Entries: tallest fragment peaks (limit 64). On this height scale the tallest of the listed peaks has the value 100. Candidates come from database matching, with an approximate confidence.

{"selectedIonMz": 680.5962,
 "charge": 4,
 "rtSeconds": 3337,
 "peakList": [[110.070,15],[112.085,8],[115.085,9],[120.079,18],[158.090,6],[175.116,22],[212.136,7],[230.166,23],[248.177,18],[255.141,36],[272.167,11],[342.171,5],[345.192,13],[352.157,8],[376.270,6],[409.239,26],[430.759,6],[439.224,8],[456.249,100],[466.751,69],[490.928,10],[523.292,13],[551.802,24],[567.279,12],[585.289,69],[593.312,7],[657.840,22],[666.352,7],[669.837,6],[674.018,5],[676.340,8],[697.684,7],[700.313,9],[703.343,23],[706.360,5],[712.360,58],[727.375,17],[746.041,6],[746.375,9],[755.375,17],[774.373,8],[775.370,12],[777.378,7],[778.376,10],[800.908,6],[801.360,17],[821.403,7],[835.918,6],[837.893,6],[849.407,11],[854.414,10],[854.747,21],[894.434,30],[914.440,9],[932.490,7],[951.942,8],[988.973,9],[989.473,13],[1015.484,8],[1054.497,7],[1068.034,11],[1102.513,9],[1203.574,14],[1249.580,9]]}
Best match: [TMT6plex]-DK[TMT6plex]DDLGPDRFSTLTDEPSPR - very high, 99%
Chemical formula: C111[13C]8H189N29[15N]2O41
Mass error: -11.4 ppm
Explained intensity: 75%
Cleavages seen: 16 of 19
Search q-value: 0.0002
Organism: Mus musculus
Assigned peaks:
m/z 175.116: y_1
m/z 272.167: y_2
m/z 456.249: y_4
m/z 585.289: y_5
m/z 700.313: y_6
m/z 801.360: y_7
m/z 914.440: y_8
m/z 1015.484: y_9
m/z 1102.513: y_10
m/z 1249.580: y_11
m/z 703.343: y_12^2
m/z 837.893: y_15^2
m/z 894.434: y_16^2
m/z 951.942: y_17^2
m/z 345.192: b_1
m/z 409.239: b_3^2
m/z 932.490: b_4
m/z 466.751: b_4^2
m/z 523.292: b_5^2
m/z 551.802: b_6^2
m/z 657.840: b_8^2
m/z 490.928: b_9^3
m/z 674.018: b_14^3
m/z 1068.034: b_15^2
m/z 712.360: b_15^3
m/z 755.375: b_16^3
m/z 158.090: y_1-NH3
m/z 255.141: y_2-NH3
m/z 342.171: y_3-NH3
m/z 439.224: y_4-NH3
m/z 567.279: y_5-H2O
m/z 727.375: b_9-NH3^2
m/z 800.908: b_10-NH3^2
m/z 676.340: parent-NH3^4
m/z 112.085: R-NH3 immonium
m/z 120.079: F immonium
m/z 230.166: intact tag

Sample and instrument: The sample material stems from Mus musculus. Conditions of this sample: run type: fraction series; material: striatum; mixed conditions: vehicle + L-dopa and sitagliptin + L-dopa; fraction: fraction 09. Proteins were subjected to digestion with trypsin. MS instrument: Orbitrap Exploris 240 | fragmentation: HCD.